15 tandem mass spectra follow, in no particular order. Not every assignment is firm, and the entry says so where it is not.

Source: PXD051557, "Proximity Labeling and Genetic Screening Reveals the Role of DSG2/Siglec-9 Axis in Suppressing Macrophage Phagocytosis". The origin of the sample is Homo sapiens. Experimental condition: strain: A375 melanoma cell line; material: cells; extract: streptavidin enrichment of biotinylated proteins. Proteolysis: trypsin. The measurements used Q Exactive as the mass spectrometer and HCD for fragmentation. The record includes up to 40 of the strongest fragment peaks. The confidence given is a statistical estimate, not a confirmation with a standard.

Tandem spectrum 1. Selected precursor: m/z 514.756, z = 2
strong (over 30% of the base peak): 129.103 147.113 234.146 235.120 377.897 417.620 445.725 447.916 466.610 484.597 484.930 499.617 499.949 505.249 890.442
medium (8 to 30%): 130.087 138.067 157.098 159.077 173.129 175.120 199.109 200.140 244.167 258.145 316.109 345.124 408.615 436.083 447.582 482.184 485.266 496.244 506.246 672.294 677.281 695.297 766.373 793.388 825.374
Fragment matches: y1+ = 147.113; y2+ = 234.146; y7+ = 793.388; y8+ = 890.442; y8++ = 445.725; b2+ = 235.120; b4+ = 482.184; b6+ = 695.297; y1-H2O+ = 129.103; y1-NH3+ = 130.087; b6-H2O+ = 677.281; precursor-H2O++ = 505.249; PSC[Carbamidomethyl] internal = 345.124
Top hit: HPSC[Carbamidomethyl]VNVSK as its M+1 isotope
Match probability: 0.99
Alternative assignments: none
PTMs: carbamidomethylation on C4; Monoisotopic mass: 1026.4917 Da; Protein's organism: Homo sapiens; Precursor neutral mass: 1027.497 Da (M+1 peak)

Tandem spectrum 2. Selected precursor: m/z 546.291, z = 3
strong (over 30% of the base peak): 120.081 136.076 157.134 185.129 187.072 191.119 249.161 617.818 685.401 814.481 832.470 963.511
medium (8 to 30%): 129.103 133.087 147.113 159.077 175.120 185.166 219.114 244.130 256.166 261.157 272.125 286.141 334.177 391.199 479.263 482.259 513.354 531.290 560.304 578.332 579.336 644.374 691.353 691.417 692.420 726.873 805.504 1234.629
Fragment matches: y1+ = 147.113; y4+ = 513.354; y6+ = 685.401; y7+ = 832.470; y8+ = 963.511; y8++ = 482.259; y10++ = 560.304; y11+ = 1234.629; y11++ = 617.818; y12++ = 691.353; y13++ = 726.873; b2+ = 185.129; b3+ = 256.166; y1-H2O+ = 129.103; a2+ = 157.134; AF-CO internal = 191.119; AF internal = 219.114; N[Deamidated]GV internal = 272.125; imm. F = 120.081
Top hit: ALAFN[Deamidated]GVMFGDRPLK
Match probability: 0.99
Alternative assignments: none
PTMs: deamidation on N5; Monoisotopic mass: 1635.8443 Da; Protein's organism: Homo sapiens; Precursor neutral mass: 1635.851 Da

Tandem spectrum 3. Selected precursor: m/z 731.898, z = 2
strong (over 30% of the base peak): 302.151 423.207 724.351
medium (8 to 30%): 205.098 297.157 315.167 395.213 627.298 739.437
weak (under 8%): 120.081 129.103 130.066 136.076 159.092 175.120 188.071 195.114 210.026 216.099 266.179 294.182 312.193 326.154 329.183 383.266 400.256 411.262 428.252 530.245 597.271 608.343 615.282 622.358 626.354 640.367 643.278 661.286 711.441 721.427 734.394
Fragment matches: y1+ = 205.098; y2+ = 302.151; y4+ = 530.245; y5+ = 627.298; y6+ = 724.351; b3+ = 315.167; b4+ = 428.252; b6+ = 626.354; b7+ = 739.437; b3-H2O+ = 297.157; b6-H2O+ = 608.343; b7-H2O+ = 721.427; a4+ = 400.256; a7+ = 711.441; PP internal = 195.114; SQ internal = 216.099; LPT-H2O internal = 294.182; LPT internal = 312.193; PPM internal = 326.154; SQL internal = 329.183; PPPM internal = 423.207; imm. W = 159.092
Top hit: VSQLPTLPPPMPW
Match probability: 0.90
Alternative assignments: none
PTMs: none; Monoisotopic mass: 1461.7690 Da; Protein's organism: Homo sapiens; Precursor neutral mass: 1461.781 Da

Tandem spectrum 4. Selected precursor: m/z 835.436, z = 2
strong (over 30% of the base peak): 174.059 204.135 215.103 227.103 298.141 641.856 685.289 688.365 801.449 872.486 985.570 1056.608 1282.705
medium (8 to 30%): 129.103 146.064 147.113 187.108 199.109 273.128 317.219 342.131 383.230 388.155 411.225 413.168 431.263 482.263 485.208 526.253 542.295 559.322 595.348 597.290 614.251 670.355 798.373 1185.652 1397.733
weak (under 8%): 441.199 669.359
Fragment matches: y1+ = 147.113; y7+ = 801.449; y8+ = 872.486; y9+ = 985.570; y11+ = 1185.652; b3+ = 485.208; b5+ = 685.289; b6+ = 798.373; y1-H2O+ = 129.103
Top hit: LKY[Phospho]AELAALEFPPK
Match probability: 0.55
Alternative assignments: anything else, 0.45
Precursor neutral mass: 1668.857 Da

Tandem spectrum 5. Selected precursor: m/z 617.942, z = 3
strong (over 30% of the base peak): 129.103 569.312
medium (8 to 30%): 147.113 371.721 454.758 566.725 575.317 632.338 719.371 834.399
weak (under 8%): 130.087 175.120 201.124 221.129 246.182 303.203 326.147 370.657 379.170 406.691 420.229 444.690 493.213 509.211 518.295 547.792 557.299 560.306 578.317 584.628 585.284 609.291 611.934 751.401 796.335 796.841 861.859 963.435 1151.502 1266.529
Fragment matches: y1+ = 147.113; y2+ = 246.182; y3+ = 303.203; y6+ = 518.295; y7+ = 575.317; y8+ = 632.338; y9+ = 719.371; y10+ = 834.399; y11+ = 963.435; y13+ = 1151.502; y14+ = 1266.529; y17++ = 796.335; y18++ = 861.859; b5+ = 585.284; b7++ = 379.170; b8++ = 444.690; b9++ = 509.211; b10++ = 566.725; y1-H2O+ = 129.103; y1-NH3+ = 130.087; b7-NH3++ = 370.657; precursor-NH3+++ = 611.934; TSH internal = 326.147; y17++ iso1 = 796.841
Top hit: KMTSHN[Deamidated]GMEDSGGGGTGVK as its M+1 isotope
Match probability: 0.90
Alternative assignments: none
PTMs: deamidation on N6; Monoisotopic mass: 1849.7935 Da; Protein's organism: Homo sapiens; Precursor neutral mass: 1850.804 Da (M+1 peak)

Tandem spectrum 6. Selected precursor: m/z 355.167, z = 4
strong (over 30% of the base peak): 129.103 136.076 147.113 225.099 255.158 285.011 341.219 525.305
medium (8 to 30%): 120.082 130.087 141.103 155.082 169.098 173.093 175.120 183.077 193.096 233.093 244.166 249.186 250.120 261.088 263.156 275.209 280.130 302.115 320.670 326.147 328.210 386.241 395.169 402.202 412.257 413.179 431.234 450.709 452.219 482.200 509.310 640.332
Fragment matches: y1+ = 147.113; y2+ = 275.209; y4+ = 525.305; y4++ = 263.156; y5+ = 640.332; y5++ = 320.670; y6++ = 402.202; b2+ = 225.099; b3+ = 326.147; b4+ = 413.179; y1-H2O+ = 129.103; y1-NH3+ = 130.087; y7-NH3++ = 450.709; b4-H2O+ = 395.169; b5-H2O+ = 482.200; imm. Y = 136.076
Top hit: SHTSSNYDSYKK as its M+1 isotope
Match probability: 0.99
Alternative assignments: none
PTMs: none; Monoisotopic mass: 1415.6317 Da; Protein's organism: Homo sapiens; Precursor neutral mass: 1416.639 Da (M+1 peak)

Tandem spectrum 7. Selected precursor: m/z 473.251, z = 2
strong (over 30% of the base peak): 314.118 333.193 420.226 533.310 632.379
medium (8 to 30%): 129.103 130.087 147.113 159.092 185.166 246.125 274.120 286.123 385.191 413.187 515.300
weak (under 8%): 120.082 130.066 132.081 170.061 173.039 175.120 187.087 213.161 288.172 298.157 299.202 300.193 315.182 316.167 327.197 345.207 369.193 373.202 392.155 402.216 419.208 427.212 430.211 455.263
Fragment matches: y1+ = 147.113; y2+ = 333.193; y3+ = 420.226; y4+ = 533.310; y5+ = 632.379; b3+ = 314.118; b4+ = 413.187; y1-H2O+ = 129.103; y1-NH3+ = 130.087; y2-H2O+ = 315.182; y2-NH3+ = 316.167; y3-H2O+ = 402.216; y4-H2O+ = 515.300; a2+ = 173.039; a3+ = 286.123; a4+ = 385.191; LV-CO internal = 185.166; LV internal = 213.161; SW-CO internal = 246.125; SW internal = 274.120; VLS internal = 300.193; imm. W = 159.092
Top hit: C[Pyro-carbamidomethyl]GLVLSWK
Match probability: 0.40
Alternative assignments: anything else, 0.60
Precursor neutral mass: 944.487 Da

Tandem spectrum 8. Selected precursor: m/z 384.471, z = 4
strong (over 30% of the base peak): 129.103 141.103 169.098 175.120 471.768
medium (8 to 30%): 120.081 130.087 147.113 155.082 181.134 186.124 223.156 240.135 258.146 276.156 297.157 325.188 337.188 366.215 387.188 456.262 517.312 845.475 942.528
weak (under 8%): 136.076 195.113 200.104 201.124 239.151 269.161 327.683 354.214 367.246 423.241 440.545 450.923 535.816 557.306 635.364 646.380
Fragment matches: y1+ = 147.113; y2+ = 276.156; y5+ = 646.380; y7+ = 845.475; y7++ = 423.241; y8+ = 942.528; y8++ = 471.768; y9++ = 535.816; y11++ = 635.364; y12+++ = 456.262; b2+ = 169.098; b4+ = 337.188; y1-H2O+ = 129.103; y1-NH3+ = 130.087; y2-H2O+ = 258.146; y3-H2O+ = 387.188; a2+ = 141.103; AQ internal = 200.104; APA internal = 240.135; PAQ internal = 297.157; QKP internal = 354.214
Top hit: PAPAQKPAQLKEEK
Match probability: 0.99
Alternative assignments: none
PTMs: none; Monoisotopic mass: 1533.8515 Da; Precursor neutral mass: 1533.855 Da

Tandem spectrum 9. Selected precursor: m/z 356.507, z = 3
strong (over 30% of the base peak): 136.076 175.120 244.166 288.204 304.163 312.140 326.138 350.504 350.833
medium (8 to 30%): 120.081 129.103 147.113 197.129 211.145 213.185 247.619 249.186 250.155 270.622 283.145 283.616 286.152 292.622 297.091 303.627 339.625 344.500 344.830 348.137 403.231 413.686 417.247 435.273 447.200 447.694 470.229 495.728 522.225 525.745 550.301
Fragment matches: y1+ = 175.120; y2+ = 304.163; y3+ = 417.247; y6++ = 413.686; y7++ = 470.229; b4+ = 522.225; y2-H2O+ = 286.152; y5-H2O++ = 348.137; precursor-H2O+++ = 350.504; precursor-NH3+++ = 350.833
Top hit: QLLEELER with a calcium ion in place of two protons (+37.947 Da); the site is not settled
Match probability: 0.90
Alternative assignments: none
Protein's organism: Homo sapiens; Precursor neutral mass: 1066.499 Da

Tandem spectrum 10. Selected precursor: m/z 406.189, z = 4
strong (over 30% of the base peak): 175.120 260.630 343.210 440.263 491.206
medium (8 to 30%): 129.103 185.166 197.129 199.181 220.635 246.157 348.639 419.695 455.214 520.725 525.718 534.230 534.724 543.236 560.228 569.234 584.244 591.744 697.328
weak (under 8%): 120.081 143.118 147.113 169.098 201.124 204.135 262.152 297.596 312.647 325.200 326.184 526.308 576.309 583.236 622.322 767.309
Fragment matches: y1+ = 175.120; y2+ = 246.157; y3+ = 343.210; y4+ = 440.263; y4++ = 220.635; b7+ = 767.309; y3-H2O+ = 325.200; y3-NH3+ = 326.184; a2+ = 185.166
Top hit: LVC[Carbamidomethyl]AVDAVDSNPPAR and a calcium ion in place of two protons (+37.947 Da), position not fixed by the fragments
Match probability: 0.40
Alternative assignments: anything else, 0.60
Precursor neutral mass: 1620.727 Da

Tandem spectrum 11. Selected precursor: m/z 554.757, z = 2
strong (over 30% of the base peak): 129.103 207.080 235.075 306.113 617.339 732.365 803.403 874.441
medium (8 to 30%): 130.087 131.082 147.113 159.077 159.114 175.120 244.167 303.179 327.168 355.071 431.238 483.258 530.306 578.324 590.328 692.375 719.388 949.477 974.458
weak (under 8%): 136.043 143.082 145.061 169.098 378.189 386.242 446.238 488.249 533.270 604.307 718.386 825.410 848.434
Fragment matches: y1+ = 175.120; y2+ = 303.179; y3+ = 431.238; y4+ = 530.306; y5+ = 617.339; y6+ = 732.365; y7+ = 803.403; y8+ = 874.441; b2+ = 235.075; b3+ = 306.113; a1+ = 136.043; a2+ = 207.080; AA internal = 143.082
Top hit: M[Dioxidation]AAADSVQQR
Match probability: 0.85
Alternative assignments: anything else, 0.15
PTMs: dioxidation on M1; Monoisotopic mass: 1107.4979 Da; Protein's organism: Homo sapiens; Precursor neutral mass: 1107.499 Da

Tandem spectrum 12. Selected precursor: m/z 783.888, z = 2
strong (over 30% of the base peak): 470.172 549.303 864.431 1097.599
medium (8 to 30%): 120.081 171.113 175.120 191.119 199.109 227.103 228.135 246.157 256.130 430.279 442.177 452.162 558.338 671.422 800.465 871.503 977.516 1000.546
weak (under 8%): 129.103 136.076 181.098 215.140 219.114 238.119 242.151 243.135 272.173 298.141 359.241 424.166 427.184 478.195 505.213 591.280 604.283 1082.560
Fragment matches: y1+ = 175.120; y2+ = 246.157; y3+ = 359.241; y4+ = 430.279; y5+ = 558.338; y6+ = 671.422; y7+ = 800.465; y8+ = 871.503; y9+ = 1000.546; y10+ = 1097.599; y10++ = 549.303; b5+ = 470.172; b5-H2O+ = 452.162; a5+ = 442.177; PT-CO internal = 171.113; PT-H2O internal = 181.098; PT internal = 199.109; EL-CO internal = 215.140; PE internal = 227.103; GPT-H2O internal = 238.119; LQ internal = 242.151; EL internal = 243.135; GPT internal = 256.130; PEA internal = 298.141; PEAE internal = 427.184
Top hit: C[Pyro-carbamidomethyl]AGPTPEAELQALAR
Match probability: 0.70
Alternative assignments: anything else, 0.30
Precursor neutral mass: 1565.761 Da

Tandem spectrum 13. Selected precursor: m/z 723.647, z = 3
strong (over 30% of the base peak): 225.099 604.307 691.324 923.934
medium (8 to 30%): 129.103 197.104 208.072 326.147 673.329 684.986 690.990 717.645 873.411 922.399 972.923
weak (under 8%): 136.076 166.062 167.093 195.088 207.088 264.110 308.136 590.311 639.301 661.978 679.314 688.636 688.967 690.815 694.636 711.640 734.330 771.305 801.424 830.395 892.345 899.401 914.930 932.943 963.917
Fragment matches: y6+ = 604.307; y7+ = 771.305; y8+ = 899.401; y11++ = 639.301; y16++ = 922.399; y17++ = 972.923; y18+++ = 694.636; b2+ = 225.099; b3+ = 326.147; b8+ = 892.345; y7-H3PO4+ = 673.329; y8-H3PO4+ = 801.424; y11-H3PO4++ = 590.311; y16-H3PO4++ = 873.411; y17-H3PO4++ = 923.934; y17-H2O++ = 963.917; b2-H2O+ = 207.088; b3-H2O+ = 308.136; b12-H2O++ = 690.815; b13-H3PO4++ = 734.330; a2+ = 197.104; precursor-H3PO4+++ = 690.990; precursor-H2O+++ = 717.645; imm. Y = 136.076; precursor-H3PO4+++ iso1 = 691.324
Top hit: SHTSSNYDSYKKS[Phospho]PGSTSR
Match probability: 0.90
Alternative assignments: none
PTMs: phosphorylation on S13; Monoisotopic mass: 2167.9172 Da; Protein's organism: Homo sapiens; Precursor neutral mass: 2167.919 Da

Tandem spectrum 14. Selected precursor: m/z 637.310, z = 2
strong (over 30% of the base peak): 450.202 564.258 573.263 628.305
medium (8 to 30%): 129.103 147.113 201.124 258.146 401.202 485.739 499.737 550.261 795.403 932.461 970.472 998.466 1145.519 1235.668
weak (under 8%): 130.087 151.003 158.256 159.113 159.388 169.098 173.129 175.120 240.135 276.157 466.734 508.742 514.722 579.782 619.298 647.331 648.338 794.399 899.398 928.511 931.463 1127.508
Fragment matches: y1+ = 147.113; y2+ = 276.157; y11+ = 1145.519; y11++ = 573.263; b9+ = 899.398; b9++ = 450.202; b10+ = 998.466; b10++ = 499.737; b11+ = 1127.508; b11++ = 564.258; y1-H2O+ = 129.103; y1-NH3+ = 130.087; y2-H2O+ = 258.146; a10+ = 970.472; precursor-H2O++ = 628.305
Top hit: KALAAAGYDVEK with a calcium ion in place of two protons (+37.947 Da) (unlocalised)
Match probability: 0.40
Alternative assignments: anything else, 0.60
Precursor neutral mass: 1272.605 Da

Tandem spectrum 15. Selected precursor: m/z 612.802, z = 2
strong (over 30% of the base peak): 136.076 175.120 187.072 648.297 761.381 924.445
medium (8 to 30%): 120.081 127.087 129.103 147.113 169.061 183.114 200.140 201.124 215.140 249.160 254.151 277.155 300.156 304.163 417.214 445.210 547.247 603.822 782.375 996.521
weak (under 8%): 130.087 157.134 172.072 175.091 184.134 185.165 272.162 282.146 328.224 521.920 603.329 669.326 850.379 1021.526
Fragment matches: y1+ = 175.120; y2+ = 304.163; y4+ = 547.247; y5+ = 648.297; y6+ = 761.381; y7+ = 924.445; b2+ = 187.072; b3+ = 300.156; b2-H2O+ = 169.061; b3-H2O+ = 282.146; b4-H2O+ = 445.210; a3+ = 272.162; IT internal = 215.140; IY-CO internal = 249.160; IY internal = 277.155; imm. Y = 136.076
Top hit: EGIYITNEER as its M+1 isotope
Match probability: 0.99
Alternative assignments: none
PTMs: none; Monoisotopic mass: 1222.5830 Da; Protein's organism: Homo sapiens; Precursor neutral mass: 1223.589 Da (M+1 peak)